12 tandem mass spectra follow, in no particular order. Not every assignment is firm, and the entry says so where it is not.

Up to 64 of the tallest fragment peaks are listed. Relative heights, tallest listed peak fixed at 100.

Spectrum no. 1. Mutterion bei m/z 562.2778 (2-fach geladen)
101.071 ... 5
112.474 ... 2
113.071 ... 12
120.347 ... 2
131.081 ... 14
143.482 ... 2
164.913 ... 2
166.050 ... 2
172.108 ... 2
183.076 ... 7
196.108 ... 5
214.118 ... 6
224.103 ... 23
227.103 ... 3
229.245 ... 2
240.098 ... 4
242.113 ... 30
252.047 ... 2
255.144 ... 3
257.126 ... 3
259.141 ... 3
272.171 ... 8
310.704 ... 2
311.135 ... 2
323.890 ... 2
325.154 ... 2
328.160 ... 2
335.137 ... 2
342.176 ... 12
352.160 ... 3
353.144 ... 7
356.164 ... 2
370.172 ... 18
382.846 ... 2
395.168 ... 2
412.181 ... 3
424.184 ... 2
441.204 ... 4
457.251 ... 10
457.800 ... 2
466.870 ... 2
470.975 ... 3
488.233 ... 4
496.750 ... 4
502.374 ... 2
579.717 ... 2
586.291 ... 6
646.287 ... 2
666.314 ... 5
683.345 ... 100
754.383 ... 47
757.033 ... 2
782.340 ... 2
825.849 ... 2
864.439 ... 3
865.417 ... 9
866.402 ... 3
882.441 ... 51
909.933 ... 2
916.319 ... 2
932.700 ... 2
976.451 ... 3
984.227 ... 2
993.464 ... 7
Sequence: (ac)-AQQAPEGQPR
Confidence: confident, 99%
Not ruled out: none close
Modified residues: acetylation on the N-terminus | Formula: C46H74N16O17 | Mass error: -0.7 ppm | Species: Homo sapiens
Matched peaks: {"101.07": "immonium Q", "214.12": "a2", "224.10": "b2-H2O", "227.10": "internal-PE", "242.11": "b2", "255.14": "y2-NH3", "257.13": "internal-QQ", "272.17": "y2", "328.16": "internal-QQA", "342.18": "y6 2+", "352.16": "b3-H2O", "353.14": "b3-NH3", "370.17": "b3", "412.18": "internal-PEGQ", "424.18": "b4-NH3", "441.20": "b4", "457.25": "y4", "496.75": "y9-H2O 2+", "586.29": "y5", "666.31": "y6-NH3", "683.35": "y6", "754.38": "y7", "865.42": "y8-NH3", "882.44": "y8", "993.46": "y9-NH3"}

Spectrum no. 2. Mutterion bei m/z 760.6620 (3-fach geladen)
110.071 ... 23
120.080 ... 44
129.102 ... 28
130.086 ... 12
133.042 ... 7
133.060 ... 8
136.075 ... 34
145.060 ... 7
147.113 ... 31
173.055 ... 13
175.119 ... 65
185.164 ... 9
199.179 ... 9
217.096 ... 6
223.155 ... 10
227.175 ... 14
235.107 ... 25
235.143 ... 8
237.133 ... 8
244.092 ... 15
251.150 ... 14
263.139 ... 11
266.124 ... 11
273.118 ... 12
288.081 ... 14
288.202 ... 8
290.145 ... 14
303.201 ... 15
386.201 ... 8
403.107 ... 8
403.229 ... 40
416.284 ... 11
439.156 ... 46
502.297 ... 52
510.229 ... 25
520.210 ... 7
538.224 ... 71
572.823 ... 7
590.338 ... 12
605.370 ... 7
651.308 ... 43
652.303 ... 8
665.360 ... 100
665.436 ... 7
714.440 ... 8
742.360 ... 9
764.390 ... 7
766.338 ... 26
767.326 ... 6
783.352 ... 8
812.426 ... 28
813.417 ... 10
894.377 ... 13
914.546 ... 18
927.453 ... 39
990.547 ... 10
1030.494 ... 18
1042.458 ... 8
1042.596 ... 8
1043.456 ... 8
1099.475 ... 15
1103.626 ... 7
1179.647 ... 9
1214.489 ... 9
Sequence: DGEHVIDQGDDGDN(deam)FYVIDR
Confidence: confident, 98%
Not ruled out: none close
Modified residues: deamidation on N14 | Formula: C96H138N26O39 | Mass error: +1.2 ppm | Species: Homo sapiens
Matched peaks: {"110.07": "immonium H", "120.08": "immonium F", "136.08": "immonium Y", "145.06": "a2", "173.06": "b2", "175.12": "y1", "235.14": "internal-YV-CO", "237.13": "internal-HV", "244.09": "internal-DQ", "263.14": "internal-YV", "273.12": "y2-NH3", "288.08": "internal-GDD", "290.15": "y2", "386.20": "y3-NH3", "403.11": "internal-DDGD", "403.23": "y3", "439.16": "b4", "502.30": "y4", "510.23": "a5", "520.21": "b5-H2O", "538.22": "b5", "651.31": "b6", "665.36": "y5", "766.34": "b7", "812.43": "y6", "927.45": "y7"}

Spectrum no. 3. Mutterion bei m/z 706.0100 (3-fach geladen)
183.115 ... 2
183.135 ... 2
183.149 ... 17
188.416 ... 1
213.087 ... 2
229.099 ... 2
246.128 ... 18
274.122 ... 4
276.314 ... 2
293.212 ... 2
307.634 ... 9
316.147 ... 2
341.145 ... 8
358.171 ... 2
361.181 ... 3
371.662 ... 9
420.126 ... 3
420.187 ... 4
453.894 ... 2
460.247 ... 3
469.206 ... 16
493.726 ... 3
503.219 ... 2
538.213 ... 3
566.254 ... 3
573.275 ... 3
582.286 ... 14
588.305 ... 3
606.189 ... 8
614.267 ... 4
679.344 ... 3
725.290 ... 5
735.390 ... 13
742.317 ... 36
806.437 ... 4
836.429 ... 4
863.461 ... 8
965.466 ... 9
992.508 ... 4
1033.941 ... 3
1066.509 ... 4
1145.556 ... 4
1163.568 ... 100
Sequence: C(cam)LPDQQPIPTETFQVADR via the M+1 peak
Confidence: probable, 90%
Not ruled out: none close
Modified residues: carbamidomethylation on C1 | Formula: C91H143N25O31S | Species: Homo sapiens
Matched peaks: {"213.09": "internal-PD", "246.13": "a2", "274.12": "b2", "341.15": "internal-PDQ", "361.18": "y3", "460.25": "y4", "469.21": "internal-PDQQ", "566.25": "internal-PDQQP", "573.28": "y10-H2O 2+", "582.29": "y10 2+", "588.31": "y5", "614.27": "b5", "679.34": "internal-PDQQPI", "725.29": "b6-NH3", "735.39": "y6", "742.32": "b6", "836.43": "y7", "965.47": "y8", "1066.51": "y9", "1145.56": "y10-H2O", "1163.57": "y10"}

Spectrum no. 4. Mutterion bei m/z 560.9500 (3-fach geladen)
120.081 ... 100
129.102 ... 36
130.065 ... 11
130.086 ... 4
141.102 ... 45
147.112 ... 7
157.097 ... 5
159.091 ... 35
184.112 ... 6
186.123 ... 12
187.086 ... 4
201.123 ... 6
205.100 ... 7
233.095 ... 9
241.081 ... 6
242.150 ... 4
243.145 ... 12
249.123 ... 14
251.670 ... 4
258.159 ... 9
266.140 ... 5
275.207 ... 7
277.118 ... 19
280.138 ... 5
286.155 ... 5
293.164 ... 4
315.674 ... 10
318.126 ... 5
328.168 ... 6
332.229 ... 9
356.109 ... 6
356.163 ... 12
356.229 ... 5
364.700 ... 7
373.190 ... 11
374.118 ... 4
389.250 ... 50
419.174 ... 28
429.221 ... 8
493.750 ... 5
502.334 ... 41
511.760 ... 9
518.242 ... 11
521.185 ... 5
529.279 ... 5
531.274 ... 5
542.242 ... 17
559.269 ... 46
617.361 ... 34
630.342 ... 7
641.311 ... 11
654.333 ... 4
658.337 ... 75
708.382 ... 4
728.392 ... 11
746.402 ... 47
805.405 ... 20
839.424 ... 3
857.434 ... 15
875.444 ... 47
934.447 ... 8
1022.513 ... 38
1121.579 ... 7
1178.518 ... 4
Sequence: (ac)-VTMWVFEEDIGGKK
Confidence: confident, 98%
Not ruled out: none close
Modified residues: acetylation on the N-terminus | Formula: C77H117N17O23S | Mass error: +3.1 ppm | Species: Homo sapiens
Matched peaks: {"120.08": "immonium F", "129.10": "y1-H2O", "130.09": "y1-NH3", "147.11": "y1", "159.09": "immonium W", "186.12": "internal-GK", "205.10": "internal-TM-CO", "233.10": "internal-TM", "243.15": "internal-GGK", "249.12": "internal-FE-CO", "251.67": "y5 2+", "258.16": "internal-WV-CO", "275.21": "y2", "277.12": "internal-FE", "286.16": "internal-WV", "318.13": "internal-MW", "332.23": "y3", "356.11": "internal-EED-H2O", "356.16": "b3-H2O", "356.23": "internal-IGGK", "364.70": "y7-H2O 2+", "374.12": "internal-EED", "389.25": "y4", "419.17": "internal-TMW", "429.22": "y8-H2O 2+", "502.33": "y5", "511.76": "y9 2+", "518.24": "internal-TMWV", "521.19": "internal-FEED", "542.24": "b4-H2O", "617.36": "y6", "641.31": "b5-H2O", "654.33": "y11 2+", "728.39": "y7-H2O", "746.40": "y7", "857.43": "y8-H2O", "875.44": "y8", "1022.51": "y9", "1121.58": "y10"}

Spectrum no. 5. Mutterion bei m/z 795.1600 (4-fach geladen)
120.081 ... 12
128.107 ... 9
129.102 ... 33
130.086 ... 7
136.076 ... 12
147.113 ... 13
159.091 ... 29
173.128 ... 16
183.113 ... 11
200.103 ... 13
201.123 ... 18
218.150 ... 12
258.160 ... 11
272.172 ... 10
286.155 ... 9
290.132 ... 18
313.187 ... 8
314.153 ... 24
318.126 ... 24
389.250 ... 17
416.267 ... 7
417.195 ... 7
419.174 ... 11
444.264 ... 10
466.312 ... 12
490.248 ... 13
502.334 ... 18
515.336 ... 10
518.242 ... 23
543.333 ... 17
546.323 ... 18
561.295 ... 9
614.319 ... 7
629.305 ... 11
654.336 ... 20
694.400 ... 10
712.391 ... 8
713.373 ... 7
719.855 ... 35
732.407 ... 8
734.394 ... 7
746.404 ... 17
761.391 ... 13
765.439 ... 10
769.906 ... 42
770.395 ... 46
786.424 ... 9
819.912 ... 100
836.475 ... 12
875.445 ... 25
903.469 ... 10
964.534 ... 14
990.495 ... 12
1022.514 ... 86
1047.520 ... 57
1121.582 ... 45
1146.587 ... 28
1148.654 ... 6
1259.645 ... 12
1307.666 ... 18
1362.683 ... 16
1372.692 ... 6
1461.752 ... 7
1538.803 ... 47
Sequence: IVGGNAAQLAQFDPRVTMWVFEEDIGGKK via the M+1 peak
Confidence: probable, 90%
Not ruled out: none close
Modified residues: none | Formula: C143H222N38O42S | Species: Homo sapiens
Matched peaks: {"120.08": "immonium F", "129.10": "y1-H2O", "130.09": "y1-NH3", "147.11": "y1", "159.09": "immonium W", "173.13": "internal-VT-CO", "183.11": "internal-VT-H2O", "200.10": "internal-AQ", "201.12": "internal-VT", "258.16": "internal-WV-CO", "286.16": "internal-WV", "290.13": "internal-MW-CO", "313.19": "internal-AQL", "318.13": "internal-MW", "389.25": "y4", "417.20": "internal-MWV", "419.17": "internal-TMW", "502.33": "y5", "518.24": "internal-VTMW", "561.30": "y10 2+", "654.34": "y11 2+", "719.86": "y12 2+", "746.40": "y7", "769.91": "b15 2+", "819.91": "y14 2+", "875.45": "y8", "1022.51": "y9", "1121.58": "y10", "1307.67": "y11", "1538.80": "b15"}

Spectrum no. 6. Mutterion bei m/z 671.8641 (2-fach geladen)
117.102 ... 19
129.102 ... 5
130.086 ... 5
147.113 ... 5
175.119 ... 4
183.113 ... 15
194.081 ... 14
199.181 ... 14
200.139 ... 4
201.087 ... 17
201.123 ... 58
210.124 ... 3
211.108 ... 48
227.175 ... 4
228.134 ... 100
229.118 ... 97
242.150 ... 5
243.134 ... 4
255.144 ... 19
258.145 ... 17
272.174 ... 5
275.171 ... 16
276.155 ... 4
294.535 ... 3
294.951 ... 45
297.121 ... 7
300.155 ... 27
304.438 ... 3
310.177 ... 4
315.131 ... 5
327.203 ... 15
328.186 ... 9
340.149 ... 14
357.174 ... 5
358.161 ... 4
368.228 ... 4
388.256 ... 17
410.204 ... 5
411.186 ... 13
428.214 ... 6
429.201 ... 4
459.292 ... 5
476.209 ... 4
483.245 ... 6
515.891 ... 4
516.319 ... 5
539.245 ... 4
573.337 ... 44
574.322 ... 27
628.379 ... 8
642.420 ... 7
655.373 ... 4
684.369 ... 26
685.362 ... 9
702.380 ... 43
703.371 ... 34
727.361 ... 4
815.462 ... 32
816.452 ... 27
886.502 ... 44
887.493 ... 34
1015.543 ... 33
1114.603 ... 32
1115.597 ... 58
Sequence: VQ(deam)VEAIEGGALQK
Confidence: likely, 70%
Not ruled out: VQVEAIEGGALQK via the M+1 peak - unlikely, 25%
Species: Homo sapiens
Matched peaks (best match): {"129.10": "y1-H2O", "130.09": "y1-NH3", "147.11": "y1", "201.09": "internal-EA", "201.12": "a2", "211.11": "b2-H2O", "229.12": "b2", "242.15": "internal-LQ", "243.13": "internal-IE", "258.15": "y2-NH3", "275.17": "y2", "300.16": "internal-VEA", "310.18": "b3-H2O", "315.13": "internal-EGGA", "328.19": "b3", "340.15": "internal-Q(deam)VE-H2O", "358.16": "internal-Q(deam)VE", "388.26": "y3", "429.20": "internal-Q(deam)VEA", "459.29": "y4", "516.32": "y5", "573.34": "y6", "684.37": "y7-H2O", "702.38": "y7", "815.46": "y8", "886.50": "y9", "1015.54": "y10", "1114.60": "y11"}

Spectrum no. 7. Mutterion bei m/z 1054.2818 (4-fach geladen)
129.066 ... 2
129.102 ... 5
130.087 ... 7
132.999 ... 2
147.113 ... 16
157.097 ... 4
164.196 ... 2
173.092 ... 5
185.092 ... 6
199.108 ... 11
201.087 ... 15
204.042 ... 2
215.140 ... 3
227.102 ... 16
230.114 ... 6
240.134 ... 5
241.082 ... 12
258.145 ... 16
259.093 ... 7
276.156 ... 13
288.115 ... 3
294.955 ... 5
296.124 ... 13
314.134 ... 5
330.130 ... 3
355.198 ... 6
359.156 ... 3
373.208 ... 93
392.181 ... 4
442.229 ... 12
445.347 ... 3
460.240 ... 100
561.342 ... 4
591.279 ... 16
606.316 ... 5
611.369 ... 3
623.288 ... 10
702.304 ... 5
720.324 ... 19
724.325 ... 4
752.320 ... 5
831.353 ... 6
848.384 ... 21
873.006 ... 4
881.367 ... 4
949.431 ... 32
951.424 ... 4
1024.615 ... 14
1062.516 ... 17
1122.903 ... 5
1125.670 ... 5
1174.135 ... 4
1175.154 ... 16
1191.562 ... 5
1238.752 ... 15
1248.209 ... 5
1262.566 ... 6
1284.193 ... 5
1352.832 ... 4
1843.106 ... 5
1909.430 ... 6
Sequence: GTEVLAVRVVTLLYDLVTEKM(ox)FAEEEAELTQEMSPEK
Confidence: probable, 90%
Not ruled out: none close
Modified residues: oxidation on M21 | Formula: C185H301N43O64S2 | Mass error: -1.9 ppm | Species: Homo sapiens
Matched peaks: {"129.10": "y1-H2O", "130.09": "y1-NH3", "147.11": "y1", "157.10": "internal-SP-CO", "173.09": "internal-AE-CO", "185.09": "internal-SP", "199.11": "internal-PE-CO", "201.09": "internal-AE", "215.14": "internal-TL", "227.10": "internal-PE", "230.11": "internal-TQ", "241.08": "internal-EE-H2O", "258.15": "y2-H2O", "259.09": "internal-EE", "276.16": "y2", "288.12": "b3", "296.12": "internal-SPE-H2O", "314.13": "internal-SPE", "330.13": "internal-AEE", "355.20": "y3-H2O", "359.16": "internal-TQE", "373.21": "y3", "392.18": "internal-LYD", "442.23": "y4-H2O", "460.24": "y4", "591.28": "y5", "611.37": "b12-NH3 2+", "623.29": "y11-NH3 2+", "702.30": "y6-H2O", "720.32": "y6", "752.32": "y13-NH3 2+", "831.35": "y7-NH3", "848.38": "y7", "949.43": "y8", "1024.62": "b10", "1062.52": "y9", "1122.90": "b30 3+", "1125.67": "b11", "1191.56": "y10", "1238.75": "b12"}

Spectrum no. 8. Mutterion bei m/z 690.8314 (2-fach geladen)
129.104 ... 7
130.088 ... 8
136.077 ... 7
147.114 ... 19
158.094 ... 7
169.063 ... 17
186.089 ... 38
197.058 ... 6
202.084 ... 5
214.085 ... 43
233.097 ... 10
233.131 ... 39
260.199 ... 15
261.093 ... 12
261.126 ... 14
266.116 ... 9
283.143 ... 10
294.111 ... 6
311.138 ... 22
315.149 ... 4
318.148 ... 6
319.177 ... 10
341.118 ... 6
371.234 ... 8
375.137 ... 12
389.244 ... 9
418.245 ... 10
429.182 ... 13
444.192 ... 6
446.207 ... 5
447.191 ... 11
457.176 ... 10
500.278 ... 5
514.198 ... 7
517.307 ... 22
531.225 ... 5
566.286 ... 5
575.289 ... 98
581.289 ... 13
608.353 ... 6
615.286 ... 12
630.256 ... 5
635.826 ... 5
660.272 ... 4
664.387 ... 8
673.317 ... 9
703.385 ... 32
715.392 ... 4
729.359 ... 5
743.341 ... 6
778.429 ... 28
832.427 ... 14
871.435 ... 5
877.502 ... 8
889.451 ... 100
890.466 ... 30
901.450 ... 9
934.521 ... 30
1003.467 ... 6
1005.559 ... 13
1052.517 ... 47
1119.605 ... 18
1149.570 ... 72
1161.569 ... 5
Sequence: MENAGVNFVVSGR via the M+1 peak
Confidence: probable, 90%
Not ruled out: none close
Modified residues: none | Formula: C58H94N18O19S | Species: Homo sapiens
Matched peaks: {"158.09": "y1-NH3", "233.10": "a2", "261.09": "b2", "319.18": "y3", "375.14": "b3", "418.25": "y4", "664.39": "y6", "778.43": "y7", "877.50": "y8", "934.52": "y9", "1005.56": "y10", "1119.61": "y11"}

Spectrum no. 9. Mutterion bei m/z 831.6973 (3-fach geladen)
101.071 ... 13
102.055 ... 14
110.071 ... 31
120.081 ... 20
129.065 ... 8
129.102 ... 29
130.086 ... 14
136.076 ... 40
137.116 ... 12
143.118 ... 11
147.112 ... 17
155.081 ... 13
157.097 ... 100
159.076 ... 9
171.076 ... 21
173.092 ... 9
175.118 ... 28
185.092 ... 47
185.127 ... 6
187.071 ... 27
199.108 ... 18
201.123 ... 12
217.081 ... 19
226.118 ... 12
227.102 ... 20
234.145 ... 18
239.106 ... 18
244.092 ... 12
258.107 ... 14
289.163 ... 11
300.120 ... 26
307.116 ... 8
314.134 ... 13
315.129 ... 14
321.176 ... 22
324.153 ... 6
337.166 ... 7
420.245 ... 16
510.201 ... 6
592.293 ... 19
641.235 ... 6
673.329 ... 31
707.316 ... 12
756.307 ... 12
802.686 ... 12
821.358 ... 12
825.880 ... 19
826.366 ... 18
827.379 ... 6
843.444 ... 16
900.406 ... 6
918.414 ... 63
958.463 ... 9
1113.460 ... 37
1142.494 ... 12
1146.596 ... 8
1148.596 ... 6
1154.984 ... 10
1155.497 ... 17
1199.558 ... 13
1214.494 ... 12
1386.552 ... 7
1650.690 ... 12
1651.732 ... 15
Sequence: SPPESESEPYTFSHPNN(deam)GDVSSK
Confidence: confident, 98%
Not ruled out: none close
Modified residues: deamidation on N17 | Formula: C106H153N27O43 | Mass error: +3.4 ppm | Species: Homo sapiens
Matched peaks: {"102.06": "immonium E", "110.07": "immonium H", "120.08": "immonium F", "129.10": "y1-H2O", "130.09": "y1-NH3", "136.08": "immonium Y", "147.11": "y1", "157.10": "a2", "185.09": "b2", "199.11": "internal-PE-CO", "217.08": "internal-ES", "227.10": "internal-PE", "234.15": "y2", "314.13": "internal-PES", "321.18": "y3", "324.15": "internal-PPE", "420.25": "y4", "592.29": "y6", "707.32": "y7", "802.69": "y22 3+", "821.36": "y8", "825.88": "y15 2+", "900.41": "y9-H2O", "918.41": "y9", "1142.49": "y11", "1154.98": "y21 2+"}

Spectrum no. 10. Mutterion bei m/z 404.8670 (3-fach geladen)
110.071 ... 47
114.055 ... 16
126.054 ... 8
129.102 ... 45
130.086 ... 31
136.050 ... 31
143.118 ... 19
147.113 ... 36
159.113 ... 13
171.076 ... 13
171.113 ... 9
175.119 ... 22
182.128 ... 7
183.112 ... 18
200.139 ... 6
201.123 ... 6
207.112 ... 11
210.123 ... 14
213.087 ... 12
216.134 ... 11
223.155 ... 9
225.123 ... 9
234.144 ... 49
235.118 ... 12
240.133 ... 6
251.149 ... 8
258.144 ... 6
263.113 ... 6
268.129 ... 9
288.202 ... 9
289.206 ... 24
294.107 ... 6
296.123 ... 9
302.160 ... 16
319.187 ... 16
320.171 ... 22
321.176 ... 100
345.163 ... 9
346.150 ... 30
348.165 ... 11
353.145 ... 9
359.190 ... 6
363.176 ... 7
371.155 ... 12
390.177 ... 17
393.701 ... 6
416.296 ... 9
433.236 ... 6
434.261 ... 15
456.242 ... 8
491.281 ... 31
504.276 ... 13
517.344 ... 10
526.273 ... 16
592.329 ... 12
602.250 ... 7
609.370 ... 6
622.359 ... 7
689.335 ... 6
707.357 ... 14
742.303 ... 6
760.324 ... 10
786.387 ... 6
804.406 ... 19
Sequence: (carb)-Q(deam)VHPDTGISSK
Confidence: confident, 99%
Not ruled out: none close
Modified residues: carbamylation on the N-terminus and deamidation on Q1 | Formula: C50H81N15O20 | Mass error: +0.8 ppm
Matched peaks: {"110.07": "immonium H", "129.10": "y1-H2O", "130.09": "y1-NH3", "143.12": "internal-GI-CO", "147.11": "y1", "171.11": "internal-GI", "183.11": "internal-IS-H2O", "201.12": "internal-IS", "213.09": "internal-PD", "216.13": "y2-H2O", "234.14": "y2", "235.12": "internal-HP", "240.13": "internal-GIS-H2O", "258.14": "internal-GIS", "321.18": "y3", "353.15": "b6-NH3 2+", "359.19": "internal-TGIS", "371.16": "internal-PDTG", "393.70": "y8-H2O 2+", "434.26": "y4", "491.28": "y5", "592.33": "y6", "707.36": "y7", "804.41": "y8"}

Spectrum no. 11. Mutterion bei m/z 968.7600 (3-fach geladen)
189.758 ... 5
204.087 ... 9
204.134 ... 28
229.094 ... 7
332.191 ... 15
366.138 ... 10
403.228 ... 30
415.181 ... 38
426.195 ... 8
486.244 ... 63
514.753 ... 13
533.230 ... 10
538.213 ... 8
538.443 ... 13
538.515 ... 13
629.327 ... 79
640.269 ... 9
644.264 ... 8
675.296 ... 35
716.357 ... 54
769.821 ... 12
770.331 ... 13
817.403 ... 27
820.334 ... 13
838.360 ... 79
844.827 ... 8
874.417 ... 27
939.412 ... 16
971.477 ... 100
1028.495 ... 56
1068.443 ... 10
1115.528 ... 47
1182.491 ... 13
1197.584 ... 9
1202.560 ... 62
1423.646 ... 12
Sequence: LGEDPYYTENGGGQGYSSGPGTSPEAQGK via the M+1 peak
Confidence: probable, 85%
Not ruled out: none of these - unlikely, 15%
Modified residues: none | Formula: C123H179N33O49 | Species: Homo sapiens
Matched peaks: {"204.13": "y2", "229.09": "internal-NGG", "332.19": "y3", "403.23": "y4", "415.18": "b4", "426.20": "internal-PEAQ", "486.24": "y10 2+", "514.75": "y11 2+", "629.33": "y6", "675.30": "b6", "716.36": "y7", "817.40": "y8", "838.36": "b7", "874.42": "y9", "939.41": "b8", "971.48": "y10", "1028.50": "y11", "1068.44": "b9", "1115.53": "y12", "1182.49": "b10", "1202.56": "y13"}

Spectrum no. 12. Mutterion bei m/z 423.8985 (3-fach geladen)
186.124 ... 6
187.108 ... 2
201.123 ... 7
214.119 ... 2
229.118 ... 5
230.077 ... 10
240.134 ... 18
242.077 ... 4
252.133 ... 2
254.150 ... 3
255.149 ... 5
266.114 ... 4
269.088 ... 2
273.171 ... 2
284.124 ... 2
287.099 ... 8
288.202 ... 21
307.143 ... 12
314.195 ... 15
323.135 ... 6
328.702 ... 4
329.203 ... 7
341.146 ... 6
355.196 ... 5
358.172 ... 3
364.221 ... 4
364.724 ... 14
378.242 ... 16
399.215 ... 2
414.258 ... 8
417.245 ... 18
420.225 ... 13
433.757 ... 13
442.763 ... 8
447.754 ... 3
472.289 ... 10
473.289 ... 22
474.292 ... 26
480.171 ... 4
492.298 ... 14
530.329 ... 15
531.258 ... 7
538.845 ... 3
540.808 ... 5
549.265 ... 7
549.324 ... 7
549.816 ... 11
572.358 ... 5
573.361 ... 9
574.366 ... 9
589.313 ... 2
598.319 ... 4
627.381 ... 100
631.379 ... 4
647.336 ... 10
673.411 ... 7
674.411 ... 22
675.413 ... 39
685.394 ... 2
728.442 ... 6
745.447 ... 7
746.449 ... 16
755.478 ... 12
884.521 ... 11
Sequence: GN(deam)NVEKPLELR
Confidence: possible, 60%
Not ruled out: GNN(deam)VEKPLELR - unlikely, 35%
Species: Homo sapiens
Matched peaks (best match): {"186.12": "internal-NV-CO", "201.12": "internal-VE-CO", "214.12": "internal-NV", "229.12": "internal-VE", "230.08": "internal-N(deam)N", "269.09": "b3-H2O", "287.10": "b3", "288.20": "y2", "314.20": "y5 2+", "355.20": "internal-EKP", "378.24": "y6 2+", "417.25": "y3", "433.76": "y7-H2O 2+", "442.76": "y7 2+", "492.30": "y8 2+", "530.33": "y4", "540.81": "y9-NH3 2+", "549.32": "y9 2+", "598.32": "y10-NH3 2+", "627.38": "y5", "755.48": "y6", "884.52": "y7"}

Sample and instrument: Organism of origin: Homo sapiens. Protein cleavage by trypsin. Fragmented using HCD.